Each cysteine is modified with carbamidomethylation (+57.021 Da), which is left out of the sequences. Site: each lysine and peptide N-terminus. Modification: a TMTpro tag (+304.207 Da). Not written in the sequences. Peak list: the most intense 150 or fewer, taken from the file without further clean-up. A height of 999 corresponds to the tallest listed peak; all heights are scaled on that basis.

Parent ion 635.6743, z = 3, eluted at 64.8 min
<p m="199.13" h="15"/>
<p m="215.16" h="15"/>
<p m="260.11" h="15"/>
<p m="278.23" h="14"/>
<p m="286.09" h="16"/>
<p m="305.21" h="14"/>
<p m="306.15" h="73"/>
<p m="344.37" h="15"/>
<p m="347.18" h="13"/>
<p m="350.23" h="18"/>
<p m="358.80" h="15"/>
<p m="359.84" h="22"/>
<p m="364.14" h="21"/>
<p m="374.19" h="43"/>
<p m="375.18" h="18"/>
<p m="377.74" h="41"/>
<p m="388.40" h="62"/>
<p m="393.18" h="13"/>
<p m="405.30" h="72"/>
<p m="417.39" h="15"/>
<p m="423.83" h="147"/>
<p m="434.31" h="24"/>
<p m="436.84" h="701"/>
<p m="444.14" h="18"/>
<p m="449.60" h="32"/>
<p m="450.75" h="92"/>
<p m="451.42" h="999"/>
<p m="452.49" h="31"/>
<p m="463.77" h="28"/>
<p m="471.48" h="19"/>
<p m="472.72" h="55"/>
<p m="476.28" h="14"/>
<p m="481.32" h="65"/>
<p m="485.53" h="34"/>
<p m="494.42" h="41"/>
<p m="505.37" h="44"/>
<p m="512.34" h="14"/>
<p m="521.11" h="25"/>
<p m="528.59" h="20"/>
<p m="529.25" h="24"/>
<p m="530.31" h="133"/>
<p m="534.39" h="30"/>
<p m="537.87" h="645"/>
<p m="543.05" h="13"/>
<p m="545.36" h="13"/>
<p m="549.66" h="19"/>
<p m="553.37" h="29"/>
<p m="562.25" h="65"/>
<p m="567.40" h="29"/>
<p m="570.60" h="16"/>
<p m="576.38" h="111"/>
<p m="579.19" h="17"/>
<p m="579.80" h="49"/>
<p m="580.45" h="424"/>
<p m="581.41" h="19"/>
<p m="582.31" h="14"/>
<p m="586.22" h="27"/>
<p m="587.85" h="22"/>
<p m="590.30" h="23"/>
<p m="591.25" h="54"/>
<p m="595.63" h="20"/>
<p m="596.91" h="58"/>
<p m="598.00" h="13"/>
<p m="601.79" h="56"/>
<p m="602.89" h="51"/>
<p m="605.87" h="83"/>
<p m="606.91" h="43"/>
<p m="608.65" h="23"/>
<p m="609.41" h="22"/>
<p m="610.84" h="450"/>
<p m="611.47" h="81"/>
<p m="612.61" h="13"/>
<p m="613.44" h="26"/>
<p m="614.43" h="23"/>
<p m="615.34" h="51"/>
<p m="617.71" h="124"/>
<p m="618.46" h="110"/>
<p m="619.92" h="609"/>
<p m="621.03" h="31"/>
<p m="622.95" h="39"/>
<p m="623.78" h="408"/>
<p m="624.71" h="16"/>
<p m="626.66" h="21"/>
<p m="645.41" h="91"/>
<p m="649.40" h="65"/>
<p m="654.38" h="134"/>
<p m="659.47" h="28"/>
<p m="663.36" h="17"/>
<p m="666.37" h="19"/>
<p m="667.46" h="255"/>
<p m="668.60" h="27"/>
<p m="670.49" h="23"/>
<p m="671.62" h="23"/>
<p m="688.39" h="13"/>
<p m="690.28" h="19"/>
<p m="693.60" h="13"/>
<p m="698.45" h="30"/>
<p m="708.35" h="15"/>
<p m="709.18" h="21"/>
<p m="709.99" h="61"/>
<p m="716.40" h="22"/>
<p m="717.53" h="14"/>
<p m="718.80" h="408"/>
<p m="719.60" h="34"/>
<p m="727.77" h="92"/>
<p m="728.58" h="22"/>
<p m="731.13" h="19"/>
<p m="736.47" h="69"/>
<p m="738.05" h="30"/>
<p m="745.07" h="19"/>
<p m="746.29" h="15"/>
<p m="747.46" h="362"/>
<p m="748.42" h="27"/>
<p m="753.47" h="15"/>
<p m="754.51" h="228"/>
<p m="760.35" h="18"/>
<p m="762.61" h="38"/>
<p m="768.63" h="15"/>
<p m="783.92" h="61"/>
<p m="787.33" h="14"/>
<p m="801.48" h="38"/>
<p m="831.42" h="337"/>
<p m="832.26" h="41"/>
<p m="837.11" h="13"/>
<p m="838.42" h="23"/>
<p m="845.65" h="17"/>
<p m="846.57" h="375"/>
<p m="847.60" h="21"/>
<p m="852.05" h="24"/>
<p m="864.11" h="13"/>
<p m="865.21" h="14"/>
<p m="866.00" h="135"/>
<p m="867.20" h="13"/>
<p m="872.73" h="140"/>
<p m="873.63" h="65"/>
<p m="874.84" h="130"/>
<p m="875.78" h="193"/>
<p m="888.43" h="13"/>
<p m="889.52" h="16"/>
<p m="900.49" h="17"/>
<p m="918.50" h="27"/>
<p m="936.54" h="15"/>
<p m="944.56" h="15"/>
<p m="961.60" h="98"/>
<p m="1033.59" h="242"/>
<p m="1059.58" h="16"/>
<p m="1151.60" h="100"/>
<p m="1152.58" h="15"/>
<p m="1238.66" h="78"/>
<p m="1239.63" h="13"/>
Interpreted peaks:
  451.42 y1
  580.45 y2
  667.46 y3
  754.51 y4
  530.31 y6++
  434.31 b1
  505.37 b2
  618.46 b3
  747.46 b4
  846.57 b5
  423.83 b5++
  961.60 b6
  481.32 b6++
  1151.60 b7
  576.38 b7++
  1238.66 b8
  619.92 b8++
  610.84 b8-H2O++
  654.38 b9-H2O++
  718.80 b10-H2O++
  452.49 y1 13C
  581.41 y2 13C
  668.60 y3 13C
  748.42 b4 13C
  847.60 b5 13C
  1152.58 b7 13C
  1239.63 b8 13C
Peptide: EALEVDW(kyn)SSEK (fairly confident, 90%)
Calculated mass: 1904.0024 Da | Mass error: -0.7 ppm | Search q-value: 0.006 | Measured neutral mass: 1904.001 Da | Order taken from the database: none

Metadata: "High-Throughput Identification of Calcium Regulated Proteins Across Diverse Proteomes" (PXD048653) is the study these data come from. The biological source of the sample is Homo sapiens. The sample: strain: HEK293T; material: cell lysate, soluble fraction after heating; treatment: thermal gradient 42-62 °C (PISA); fraction: 2. The digestion used trypsin. Acquisition details: instrument Orbitrap Eclipse, fragmentation CID. Low-resolution MS/MS; allow 0.5 m/z on fragment masses.